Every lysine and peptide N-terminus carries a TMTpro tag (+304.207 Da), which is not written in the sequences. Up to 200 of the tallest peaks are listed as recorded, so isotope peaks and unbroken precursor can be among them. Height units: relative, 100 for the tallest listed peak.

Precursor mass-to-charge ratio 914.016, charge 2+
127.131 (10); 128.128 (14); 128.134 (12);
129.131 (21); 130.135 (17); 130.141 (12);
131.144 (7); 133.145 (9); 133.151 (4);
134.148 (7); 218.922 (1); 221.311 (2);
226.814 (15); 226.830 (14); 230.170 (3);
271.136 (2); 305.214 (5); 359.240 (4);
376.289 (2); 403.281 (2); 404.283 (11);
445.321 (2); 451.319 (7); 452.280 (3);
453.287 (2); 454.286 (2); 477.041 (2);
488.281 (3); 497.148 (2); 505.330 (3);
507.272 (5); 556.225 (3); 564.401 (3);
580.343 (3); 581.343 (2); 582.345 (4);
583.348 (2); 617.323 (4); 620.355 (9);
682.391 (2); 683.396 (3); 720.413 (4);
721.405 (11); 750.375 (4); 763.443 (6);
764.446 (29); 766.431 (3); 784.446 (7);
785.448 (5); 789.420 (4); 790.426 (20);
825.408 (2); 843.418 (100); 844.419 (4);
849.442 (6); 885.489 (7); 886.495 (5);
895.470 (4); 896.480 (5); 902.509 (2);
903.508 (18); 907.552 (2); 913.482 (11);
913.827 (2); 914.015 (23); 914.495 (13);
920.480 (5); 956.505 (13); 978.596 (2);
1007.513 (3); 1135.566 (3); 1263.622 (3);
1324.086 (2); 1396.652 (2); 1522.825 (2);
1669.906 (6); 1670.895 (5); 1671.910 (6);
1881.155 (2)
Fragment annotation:
- 451.319: y1
- 564.401: y2
- 907.552: y5
- 978.596: y6
- 507.272: b2
- 750.375: b4
- 849.442: b5
- 920.480: b6
- 1007.513: b7
- 1135.566: b8
- 1263.622: b9
- 914.015: parent²⁺
- 305.214: whole tag
- 127.131: reporter ion
- 128.128: reporter ion
- 128.134: reporter ion
- 129.131: reporter ion
- 130.135: reporter ion
- 130.141: reporter ion
- 131.144: reporter ion
- 133.145: reporter ion
- 133.151: reporter ion
- 134.148: reporter ion
Candidate: SDWGVASQQIK
Estimated probability: 90%
Other candidates: none
Mods: only the fixed ones
Molecular formula: C69[13C]14H133N17[15N]4O24
Monoisotopic mass: 1826.0183 Da
Bond coverage: 8 of 10
Source protein: D-alanyl-D-alanine carboxypeptidase (Bd3459, Q6MHT0)
Residues: 393-403
Precursor neutral mass: 1826.017 Da
Order not shown by the fragments: S1-D2, W3-G4

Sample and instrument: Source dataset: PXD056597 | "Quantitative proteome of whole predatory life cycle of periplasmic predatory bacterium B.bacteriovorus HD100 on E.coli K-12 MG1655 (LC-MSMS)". Material from Bdellovibrio bacteriovorus HD100 was analysed. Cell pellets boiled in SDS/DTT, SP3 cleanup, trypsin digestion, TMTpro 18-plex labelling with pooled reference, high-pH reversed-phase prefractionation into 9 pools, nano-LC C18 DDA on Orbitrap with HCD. Experimental condition: strain: HD100 and K-12 MG1655; material: cell pellet; genotype: wild type; medium: Ca/HEPES buffer. Proteins were digested with trypsin. Data acquired on Orbitrap Fusion Lumos.